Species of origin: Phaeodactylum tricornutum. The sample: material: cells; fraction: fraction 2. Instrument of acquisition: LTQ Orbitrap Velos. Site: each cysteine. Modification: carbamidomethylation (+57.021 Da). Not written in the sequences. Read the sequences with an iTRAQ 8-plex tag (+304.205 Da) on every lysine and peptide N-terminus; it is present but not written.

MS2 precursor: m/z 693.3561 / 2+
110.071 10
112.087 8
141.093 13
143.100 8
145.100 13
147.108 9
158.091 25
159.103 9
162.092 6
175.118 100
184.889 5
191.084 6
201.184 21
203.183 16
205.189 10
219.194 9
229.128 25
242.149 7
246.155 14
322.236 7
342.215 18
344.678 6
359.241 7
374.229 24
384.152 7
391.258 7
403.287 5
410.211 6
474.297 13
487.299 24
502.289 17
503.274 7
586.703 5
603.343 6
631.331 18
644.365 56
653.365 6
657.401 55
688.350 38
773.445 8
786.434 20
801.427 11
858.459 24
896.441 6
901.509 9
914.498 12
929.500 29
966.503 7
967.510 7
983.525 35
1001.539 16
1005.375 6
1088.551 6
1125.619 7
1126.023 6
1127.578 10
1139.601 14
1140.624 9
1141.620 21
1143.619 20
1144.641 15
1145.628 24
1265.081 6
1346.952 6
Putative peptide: S(ph)QLWQLAR (0.90)
PTMs: phosphorylation on S1
Chemical formula: C52[13C]7H97N17[15N]O18P
Theoretical neutral mass: 1384.7171 Da
Share of listed intensity explained: 36%
Bond coverage: 6 of 7
Observed mass: 1384.698 Da
Order not shown by the fragments: L3-W4
Interpreted peaks:
| m/z | ion |
|---|---|
| 175.118 | y_1 |
| 644.365 | precursor-H3PO4 2+ |
| 929.500 | b_5-H3PO4 |
| 158.091 | y_1-NH3 |
| 229.128 | y_2-NH3 |
| 487.299 | y_4 |
| 786.434 | y_6 |
| 342.215 | y_3-NH3 |
| 502.289 | b_2-H3PO4 |
| 246.155 | y_2 |
| 914.498 | y_7 |
| 112.087 | immonium R-NH3 |
| 359.241 | y_3 |